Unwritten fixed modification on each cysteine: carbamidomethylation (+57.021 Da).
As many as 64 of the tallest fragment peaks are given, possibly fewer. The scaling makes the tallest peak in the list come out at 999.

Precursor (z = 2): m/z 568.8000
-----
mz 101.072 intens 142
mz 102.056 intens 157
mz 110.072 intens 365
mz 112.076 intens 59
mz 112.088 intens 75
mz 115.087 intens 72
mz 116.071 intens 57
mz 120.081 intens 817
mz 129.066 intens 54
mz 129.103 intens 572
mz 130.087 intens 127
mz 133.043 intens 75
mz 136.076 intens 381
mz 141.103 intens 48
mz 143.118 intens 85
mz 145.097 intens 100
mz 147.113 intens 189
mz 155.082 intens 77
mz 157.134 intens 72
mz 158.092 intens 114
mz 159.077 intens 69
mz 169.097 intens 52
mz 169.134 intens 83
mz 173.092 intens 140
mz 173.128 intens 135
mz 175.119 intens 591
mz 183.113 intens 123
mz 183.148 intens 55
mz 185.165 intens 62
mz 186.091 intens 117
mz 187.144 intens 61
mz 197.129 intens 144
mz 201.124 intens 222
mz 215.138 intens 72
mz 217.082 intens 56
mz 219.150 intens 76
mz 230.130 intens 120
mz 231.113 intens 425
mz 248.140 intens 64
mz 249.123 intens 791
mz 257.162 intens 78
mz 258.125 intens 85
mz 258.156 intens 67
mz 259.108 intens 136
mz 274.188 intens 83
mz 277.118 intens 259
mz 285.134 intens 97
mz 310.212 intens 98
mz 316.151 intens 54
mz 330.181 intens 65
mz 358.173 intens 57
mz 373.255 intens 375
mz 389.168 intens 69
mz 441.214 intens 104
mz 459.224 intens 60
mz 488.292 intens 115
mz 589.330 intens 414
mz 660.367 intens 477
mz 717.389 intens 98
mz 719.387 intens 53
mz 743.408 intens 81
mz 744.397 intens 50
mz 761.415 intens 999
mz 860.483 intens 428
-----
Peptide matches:
1. Q[Deamidated]FVTATDVVR [0.99]
PTMs: deamidation on Q1
Molecular formula: C50H81N13O17
Intensity explained: 61%
Source protein: Plastin-2 (LCP1, P13796)
Position in protein: 348-357
Protein's organism: Homo sapiens
Observed mass: 1135.585 Da
Marked peaks:
-----
mz 101.072 intens 142 [unassigned]
mz 102.056 intens 157 [a1]
mz 110.072 intens 365 [unassigned]
mz 112.076 intens 59 [unassigned]
mz 112.088 intens 75 [immonium R-17]
mz 115.087 intens 72 [unassigned]
mz 116.071 intens 57 [unassigned]
mz 120.081 intens 817 [immonium F]
mz 129.066 intens 54 [unassigned]
mz 129.103 intens 572 [unassigned]
mz 130.087 intens 127 [unassigned]
mz 133.043 intens 75 [unassigned]
mz 136.076 intens 381 [unassigned]
mz 141.103 intens 48 [unassigned]
mz 143.118 intens 85 [unassigned]
mz 145.097 intens 100 [TA-28 internal]
mz 147.113 intens 189 [unassigned]
mz 155.082 intens 77 [TA-18 internal]
mz 157.134 intens 72 [unassigned]
mz 158.092 intens 114 [y1-17]
mz 159.077 intens 69 [unassigned]
mz 169.097 intens 52 [unassigned]
mz 169.134 intens 83 [unassigned]
mz 173.092 intens 140 [TA internal]
mz 173.128 intens 135 [VT-28 internal]
mz 175.119 intens 591 [y1]
mz 183.113 intens 123 [VT-18 internal]
mz 183.148 intens 55 [unassigned]
mz 185.165 intens 62 [unassigned]
mz 186.091 intens 117 [unassigned]
mz 187.144 intens 61 [unassigned]
mz 197.129 intens 144 [unassigned]
mz 201.124 intens 222 [VT internal]
mz 215.138 intens 72 [unassigned]
mz 217.082 intens 56 [TD internal]
mz 219.150 intens 76 [unassigned]
mz 230.130 intens 120 [unassigned]
mz 231.113 intens 425 [unassigned]
mz 248.140 intens 64 [unassigned]
mz 249.123 intens 791 [a2]
mz 257.162 intens 78 [y2-17]
mz 258.125 intens 85 [unassigned]
mz 258.156 intens 67 [unassigned]
mz 259.108 intens 136 [b2-18]
mz 274.188 intens 83 [y2]
mz 277.118 intens 259 [b2]
mz 285.134 intens 97 [unassigned]
mz 310.212 intens 98 [unassigned]
mz 316.151 intens 54 [TDV internal]
mz 330.181 intens 65 [unassigned]
mz 358.173 intens 57 [b3-18]
mz 373.255 intens 375 [y3]
mz 389.168 intens 69 [TATD internal]
mz 441.214 intens 104 [unassigned]
mz 459.224 intens 60 [b4-18]
mz 488.292 intens 115 [unassigned]
mz 589.330 intens 414 [y5]
mz 660.367 intens 477 [y6]
mz 717.389 intens 98 [unassigned]
mz 719.387 intens 53 [unassigned]
mz 743.408 intens 81 [y7-18]
mz 744.397 intens 50 [unassigned]
mz 761.415 intens 999 [y7]
mz 860.483 intens 428 [y8]
-----

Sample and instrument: The sample comes from Homo sapiens. The sample: material: peripheral blood mononuclear cells; treatment: inflammatory stimulation; extract: nuclear proteins; method: Q Exactive LC-MS/MS. Protease for the digest: trypsin. Fragmentation was done with HCD.